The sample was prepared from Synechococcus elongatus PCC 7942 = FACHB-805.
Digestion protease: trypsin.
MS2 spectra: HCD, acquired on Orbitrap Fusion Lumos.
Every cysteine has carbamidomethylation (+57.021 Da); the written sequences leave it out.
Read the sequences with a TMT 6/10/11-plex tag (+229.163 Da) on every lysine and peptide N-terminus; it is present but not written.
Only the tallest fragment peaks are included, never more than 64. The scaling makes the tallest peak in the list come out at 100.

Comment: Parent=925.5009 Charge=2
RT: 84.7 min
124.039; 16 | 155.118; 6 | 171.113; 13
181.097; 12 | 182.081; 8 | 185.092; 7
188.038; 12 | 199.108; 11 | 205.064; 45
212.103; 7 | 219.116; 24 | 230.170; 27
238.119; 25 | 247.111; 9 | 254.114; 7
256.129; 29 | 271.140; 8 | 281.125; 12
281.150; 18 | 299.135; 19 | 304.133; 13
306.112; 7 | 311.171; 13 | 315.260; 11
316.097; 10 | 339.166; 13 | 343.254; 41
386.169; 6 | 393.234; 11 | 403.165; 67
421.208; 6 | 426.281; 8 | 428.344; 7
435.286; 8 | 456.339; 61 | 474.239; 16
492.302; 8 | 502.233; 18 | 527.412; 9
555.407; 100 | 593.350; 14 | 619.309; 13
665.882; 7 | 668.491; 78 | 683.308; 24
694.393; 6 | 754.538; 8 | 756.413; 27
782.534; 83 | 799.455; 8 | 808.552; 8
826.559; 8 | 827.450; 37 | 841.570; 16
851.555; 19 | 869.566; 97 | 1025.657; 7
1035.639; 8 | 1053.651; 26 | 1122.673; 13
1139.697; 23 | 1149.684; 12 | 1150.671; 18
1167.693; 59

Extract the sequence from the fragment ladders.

The precursor, m/z 925.5009 with charge state 2+, has neutral mass 1848.987 Da.

y-ion ladder, read starting at the C-terminus, from H2O plus a proton (19.018):
y1 182.081: +163.063 = Y
y2 281.150: +99.069 = V
y(n) 683.308: +402.158 = unidentified residues
From the last y ion to the whole peptide (MH+): 1166.69 = unidentified residues

The b series is read from the N-terminus and starts from a proton (1.007):
b1 343.254: +342.247 = L/I with the terminal +229.16
b2 456.339: +113.085 = L/I
b3 555.407: +99.068 = V
b4 668.491: +113.084 = L/I
b5 782.534: +114.043 = N
b6 869.566: +87.032 = S
b8 1053.651: +184.085 = tentatively P + S, order unknown
b9 1167.693: +114.042 = N

These singly charged ions give only part of the sequence: LLVLNS[184.085]N[402.158]VY. L = Leu or Ile.

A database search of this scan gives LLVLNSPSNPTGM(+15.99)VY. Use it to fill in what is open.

184.085: PS, 184.085 by calculation
402.158: PTGM(+15.99), 402.157 by calculation
The peptide's calculated mass is 1848.986 Da.

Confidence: good
Not ruled out: LLVLNSPSNP(+15.99)TGMVY (speculative)
Ions assigned for the first candidate:
mz,ion
171.113,int. PT-CO
181.097,int. PT-H2O
182.081,y1
185.092,int. SP
199.108,int. PT
205.064,int. GM(+15.99)
212.103,int. NP
219.116,int. M(+15.99)V-CO
230.170,intact tag
238.119,int. PTG-H2O
247.111,int. M(+15.99)V
256.129,int. PTG
281.125,int. NSP-H2O
281.150,y2
299.135,int. NSP
304.133,int. GM(+15.99)V
306.112,int. TGM(+15.99)
315.260,a1
343.254,b1
386.169,int. NSPS
403.165,int. PTGM(+15.99)
421.208,y4-CH4SO
428.344,a2
456.339,b2
502.233,int. PTGM(+15.99)V
527.412,a3
555.407,b3
619.309,y6-CH4SO
668.491,b4
683.308,y6
754.538,a5
782.534,b5
841.570,a6
851.555,b6-H2O
869.566,b6
1025.657,a8
1035.639,b8-H2O
1053.651,b8
1139.697,a9
1149.684,b9-H2O
1150.671,b9-NH3
1167.693,b9